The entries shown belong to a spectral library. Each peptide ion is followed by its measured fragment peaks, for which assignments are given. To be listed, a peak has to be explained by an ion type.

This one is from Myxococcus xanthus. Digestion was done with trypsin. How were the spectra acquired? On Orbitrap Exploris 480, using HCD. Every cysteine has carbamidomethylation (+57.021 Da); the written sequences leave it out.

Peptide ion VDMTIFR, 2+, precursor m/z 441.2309
-----
305.1607/13% "y2-NH3"
322.1877/12% "y2"
330.1106/6% "internal-DMT-H2O"
348.1211/3% "internal-DMT"
435.2709/26% "y3"
518.3110/3% "y4-H2O"
536.3185/55% "y4"
649.3487/7% "y5-H2O"
667.3597/100% "y5"
764.3765/11% "y6-H2O"
782.3861/97% "y6"
-----
ID confidence: 99%

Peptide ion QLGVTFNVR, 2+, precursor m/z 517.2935
-----
281.1609/5% "b3-H2O"
299.1736/7% "b3"
310.1591/8% "y5-NH3^2"
381.2155/6% "b4-NH3"
388.2297/12% "y3"
482.2628/6% "b5-NH3"
499.2933/18% "b5"
508.2860/80% "parent-H2O^2"
535.3012/27% "y4"
618.3268/5% "y5-H2O"
636.3473/94% "y5"
735.4100/12% "y6"
775.4240/7% "y7-NH3"
792.4365/100% "y7"
905.5117/6% "y8"
-----
ID confidence: 99%

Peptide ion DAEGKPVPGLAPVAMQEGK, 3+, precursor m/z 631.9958
-----
258.1082/4% "internal-QE"
268.1650/16% "internal-PGL"
315.1676/4% "y3-H2O"
333.1769/4% "y3"
339.2022/14% "internal-PGLA"
399.2079/4% "internal-PVAM"
426.2207/5% "b9^2"
430.2198/68% "y8^2"
444.2064/4% "y4-NH3"
461.2395/5% "y4"
465.7415/8% "y9^2"
482.7604/8% "b10^2"
527.2648/4% "internal-PVAMQ"
535.3229/4% "internal-PVPGLA"
592.2761/15% "y5"
625.9985/6% "parent-H2O^3"
656.3096/8% "internal-PVAMQE"
663.3106/44% "y6"
697.3527/18% "b7"
762.3804/21% "y7"
833.4153/4% "b9-H2O"
851.4263/45% "b9"
859.4343/100% "y8"
930.4772/8% "y9"
964.5078/20% "b10"
1007.5595/4% "a11"
1035.5479/26% "b11"
-----
ID confidence: 99%

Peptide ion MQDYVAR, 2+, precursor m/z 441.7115
-----
260.1085/10% "b2"
345.2267/17% "y3"
367.1882/9% "y6-H2O^2"
433.2009/34% "parent-NH3^2"
508.2967/32% "y4"
623.3144/100% "y5"
734.3432/32% "y6-NH3"
751.3811/45% "y6"
-----
ID confidence: 98%